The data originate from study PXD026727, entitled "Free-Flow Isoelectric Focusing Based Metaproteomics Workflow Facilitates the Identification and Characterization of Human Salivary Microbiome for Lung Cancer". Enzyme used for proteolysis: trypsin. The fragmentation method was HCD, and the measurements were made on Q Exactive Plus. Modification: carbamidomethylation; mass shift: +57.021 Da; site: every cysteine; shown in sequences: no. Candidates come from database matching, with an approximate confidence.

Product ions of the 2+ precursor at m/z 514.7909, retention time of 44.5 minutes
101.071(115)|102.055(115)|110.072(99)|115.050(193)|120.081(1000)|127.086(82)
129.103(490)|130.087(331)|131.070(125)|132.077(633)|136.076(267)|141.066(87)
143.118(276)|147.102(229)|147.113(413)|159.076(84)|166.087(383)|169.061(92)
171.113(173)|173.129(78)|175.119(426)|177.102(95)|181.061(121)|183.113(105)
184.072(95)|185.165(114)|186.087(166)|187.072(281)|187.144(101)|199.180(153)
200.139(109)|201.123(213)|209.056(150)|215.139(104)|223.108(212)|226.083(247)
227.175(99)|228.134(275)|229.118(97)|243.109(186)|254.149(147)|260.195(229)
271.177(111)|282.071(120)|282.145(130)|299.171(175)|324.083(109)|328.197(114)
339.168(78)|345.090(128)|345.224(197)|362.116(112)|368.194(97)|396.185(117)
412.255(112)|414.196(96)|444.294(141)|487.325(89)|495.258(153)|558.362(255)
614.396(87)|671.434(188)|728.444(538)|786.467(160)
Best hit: NQDLANLIK
Assignment confidence: 0.99
Modified residues: none
Chemical formula: C44H77N13O15
Monoisotopic mass: 1027.5662 Da
Interpreted peaks:
- 147.113: y1
- 260.195: y2
- 487.325: y4
- 558.362: y5
- 786.467: y7
- 243.109: b2
- 129.103: y1-H2O
- 130.087: y1-NH3
- 226.083: b2-NH3
- 101.071: imm(Q)